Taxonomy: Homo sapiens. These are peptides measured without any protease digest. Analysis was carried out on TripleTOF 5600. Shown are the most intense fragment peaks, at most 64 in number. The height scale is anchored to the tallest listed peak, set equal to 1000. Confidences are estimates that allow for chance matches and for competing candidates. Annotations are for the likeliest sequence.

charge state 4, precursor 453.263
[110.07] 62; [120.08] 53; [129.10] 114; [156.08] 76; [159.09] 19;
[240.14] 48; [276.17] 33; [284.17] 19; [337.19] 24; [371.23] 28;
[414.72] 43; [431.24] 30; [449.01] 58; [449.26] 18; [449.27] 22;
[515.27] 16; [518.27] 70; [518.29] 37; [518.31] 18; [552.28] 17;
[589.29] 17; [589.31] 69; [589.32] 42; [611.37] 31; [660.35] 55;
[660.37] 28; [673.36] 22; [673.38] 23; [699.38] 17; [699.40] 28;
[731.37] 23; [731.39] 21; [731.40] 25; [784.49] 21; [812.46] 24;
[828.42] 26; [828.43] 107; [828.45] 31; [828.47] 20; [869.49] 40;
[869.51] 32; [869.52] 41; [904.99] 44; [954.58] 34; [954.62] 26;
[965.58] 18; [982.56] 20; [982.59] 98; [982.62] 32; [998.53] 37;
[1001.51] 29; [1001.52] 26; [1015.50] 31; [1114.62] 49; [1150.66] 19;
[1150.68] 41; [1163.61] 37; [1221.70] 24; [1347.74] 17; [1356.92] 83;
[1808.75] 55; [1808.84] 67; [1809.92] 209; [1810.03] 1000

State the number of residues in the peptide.
17 amino acid residues.

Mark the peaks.
156.08: y1
284.17: y2
431.24: y3
518.27: y4
589.31: y5
660.35: y6
731.39: y7
828.43: y8
414.72: y8++
998.53: y10
518.31: y15+++
371.23: b3
699.40: b6
869.51: b8
982.59: b9
1150.68: b11
1221.70: b12
611.37: b12++
240.14: b2-H2O
965.58: b9-NH3
449.01: p-NH3++++
1810.03: p
110.07: Imm-H
120.08: Imm-F
449.26: p-NH3++++ iso1

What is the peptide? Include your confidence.
1. KELKEALGIPAAASFKH | very high, 99%

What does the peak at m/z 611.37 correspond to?
m/z 611.37 is labelled b12++, which refers to the first 12 residues (KELKEALGIPAA), charge 2+.

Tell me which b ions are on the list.
b3, b6, b8, b9, b11 and b12.

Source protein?
Bifunctional purine biosynthesis protein ATIC (ATIC, P31939), residues 251 to 267.